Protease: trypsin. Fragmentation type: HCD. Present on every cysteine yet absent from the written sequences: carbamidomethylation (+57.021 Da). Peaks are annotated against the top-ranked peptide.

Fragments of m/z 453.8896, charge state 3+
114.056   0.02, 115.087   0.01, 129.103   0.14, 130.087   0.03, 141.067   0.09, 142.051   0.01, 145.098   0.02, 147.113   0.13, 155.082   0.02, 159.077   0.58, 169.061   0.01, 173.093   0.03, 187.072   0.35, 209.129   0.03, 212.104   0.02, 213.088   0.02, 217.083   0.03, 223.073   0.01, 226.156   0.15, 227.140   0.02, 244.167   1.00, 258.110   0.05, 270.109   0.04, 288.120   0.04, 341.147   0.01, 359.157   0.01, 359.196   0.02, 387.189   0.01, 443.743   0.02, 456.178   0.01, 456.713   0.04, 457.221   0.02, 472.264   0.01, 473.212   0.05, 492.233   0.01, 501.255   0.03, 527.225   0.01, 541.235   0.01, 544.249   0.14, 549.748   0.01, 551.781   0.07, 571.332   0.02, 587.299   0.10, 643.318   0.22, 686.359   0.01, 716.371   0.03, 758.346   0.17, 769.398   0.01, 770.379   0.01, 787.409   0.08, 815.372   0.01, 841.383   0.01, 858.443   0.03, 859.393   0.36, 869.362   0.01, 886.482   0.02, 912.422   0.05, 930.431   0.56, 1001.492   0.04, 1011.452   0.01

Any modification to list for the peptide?
Negative.

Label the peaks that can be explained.
y1 +K at 147.11 | y2 +P at 244.17 | y3 +D at 359.20 | y6 +SRN at 716.37 | y7 +A at 787.41 | y8 +V at 886.48 | y8^2 at 443.74 | y9^2 +D at 501.26 | y10^2 +T at 551.78 | y11^2 +A at 587.30 | b2 +DA at 187.07 | b3 +A at 258.11 | b4 +T at 359.16 | y1-18 at 129.10 | y1-17 at 130.09 | y2-18 at 226.16 | y2-17 at 227.14 | y7-18 at 769.40 | y7-17 at 770.38 | b2-18 at 169.06 | b4-18 at 341.15 | b5-18 at 456.18 | b10-18^2 at 492.23 | b11-18^2 at 549.75 | a2 at 159.08 | int(AT-28) at 145.10 | int(AT-18) at 155.08 | int(AT) at 173.09 | int(DP) at 213.09 | int(TD) at 217.08 | int(ATD-18) at 270.11 | int(ATD) at 288.12 | int(ATDV) at 387.19 | int(SRND) at 473.21

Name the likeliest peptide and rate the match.
DAATDVASRNDPK
How sure: almost certain, 99%